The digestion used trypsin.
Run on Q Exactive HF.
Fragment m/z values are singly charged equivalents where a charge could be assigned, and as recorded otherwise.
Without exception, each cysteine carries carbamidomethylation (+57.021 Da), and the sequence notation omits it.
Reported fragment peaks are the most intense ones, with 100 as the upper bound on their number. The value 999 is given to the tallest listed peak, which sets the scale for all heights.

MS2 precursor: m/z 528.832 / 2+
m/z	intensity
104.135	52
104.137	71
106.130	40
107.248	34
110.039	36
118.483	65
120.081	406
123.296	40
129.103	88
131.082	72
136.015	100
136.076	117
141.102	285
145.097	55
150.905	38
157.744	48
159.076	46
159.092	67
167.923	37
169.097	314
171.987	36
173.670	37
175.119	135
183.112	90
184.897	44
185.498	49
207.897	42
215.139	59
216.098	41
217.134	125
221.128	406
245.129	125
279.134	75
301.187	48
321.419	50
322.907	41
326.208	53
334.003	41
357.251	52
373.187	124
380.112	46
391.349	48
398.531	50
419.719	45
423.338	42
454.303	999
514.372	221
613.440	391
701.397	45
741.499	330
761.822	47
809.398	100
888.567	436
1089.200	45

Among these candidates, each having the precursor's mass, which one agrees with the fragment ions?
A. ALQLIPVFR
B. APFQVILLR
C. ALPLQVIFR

Option: B; peptide: APFQVILLR. Matched b and y ions per candidate: 1 for A, 6 for B and 1 for C.

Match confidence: almost certain
Peaks accounted for: imm. F at 120.081; a2 at 141.102; b2 at 169.097; y1 at 175.119; internal-PFQ at 373.187; internal-QVIL at 454.303; y4 at 514.372; y5 at 613.440; y6 at 741.499; y7 at 888.567